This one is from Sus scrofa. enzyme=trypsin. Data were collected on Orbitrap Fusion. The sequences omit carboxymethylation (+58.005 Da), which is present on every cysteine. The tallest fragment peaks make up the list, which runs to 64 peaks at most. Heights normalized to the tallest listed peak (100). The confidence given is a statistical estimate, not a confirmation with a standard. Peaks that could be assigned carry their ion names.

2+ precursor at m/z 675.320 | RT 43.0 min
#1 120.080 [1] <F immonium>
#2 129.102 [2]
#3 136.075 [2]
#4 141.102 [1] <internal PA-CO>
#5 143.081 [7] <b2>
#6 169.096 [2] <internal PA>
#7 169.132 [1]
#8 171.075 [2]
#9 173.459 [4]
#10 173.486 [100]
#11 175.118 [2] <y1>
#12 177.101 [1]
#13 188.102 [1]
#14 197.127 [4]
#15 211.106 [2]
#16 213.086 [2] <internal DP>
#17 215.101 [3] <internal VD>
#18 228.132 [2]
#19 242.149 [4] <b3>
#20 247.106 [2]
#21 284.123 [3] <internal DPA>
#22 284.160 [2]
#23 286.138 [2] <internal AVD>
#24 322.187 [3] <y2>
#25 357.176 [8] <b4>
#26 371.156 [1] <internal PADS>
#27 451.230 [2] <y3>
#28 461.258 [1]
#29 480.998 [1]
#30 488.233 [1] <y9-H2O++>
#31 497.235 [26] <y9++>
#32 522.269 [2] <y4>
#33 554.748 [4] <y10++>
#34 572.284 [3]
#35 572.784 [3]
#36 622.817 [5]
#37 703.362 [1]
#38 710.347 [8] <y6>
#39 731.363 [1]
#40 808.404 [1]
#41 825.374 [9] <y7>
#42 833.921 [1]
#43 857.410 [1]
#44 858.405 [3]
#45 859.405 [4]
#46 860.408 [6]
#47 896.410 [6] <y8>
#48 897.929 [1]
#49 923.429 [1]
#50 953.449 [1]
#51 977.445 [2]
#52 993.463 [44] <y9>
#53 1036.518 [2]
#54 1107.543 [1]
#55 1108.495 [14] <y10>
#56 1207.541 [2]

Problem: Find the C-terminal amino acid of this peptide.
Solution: Arginine, symbol R.

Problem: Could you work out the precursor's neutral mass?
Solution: The calculation (m/z − 1.00728) × 2 returns 1348.625 Da.

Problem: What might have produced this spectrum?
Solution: AAVDPADSTAEFR
Probability: 99%

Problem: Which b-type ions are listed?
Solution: b2, b3 and b4.